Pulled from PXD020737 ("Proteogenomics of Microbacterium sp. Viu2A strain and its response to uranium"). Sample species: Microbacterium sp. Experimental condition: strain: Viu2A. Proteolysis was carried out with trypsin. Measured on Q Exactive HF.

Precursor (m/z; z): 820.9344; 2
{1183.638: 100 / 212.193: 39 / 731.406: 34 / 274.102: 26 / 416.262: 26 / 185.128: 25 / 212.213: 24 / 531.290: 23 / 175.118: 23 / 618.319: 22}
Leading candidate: LATGDPQNLISDLQR (0.99)
Mods: none | Calculated monoisotopic mass: 1639.8529 Da | Error: +0.8 ppm | Matched intensity: 82% | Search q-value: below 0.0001 | Residues the ladder does not order: L1-A2, T3-D5, P6-L9, L13-Q14
What each peak is: 175.12 = y1, 185.13 = b2, 274.10 = int TGD, 416.26 = y3, 531.29 = y4, 618.32 = y5, 731.41 = y6, 1183.64 = y10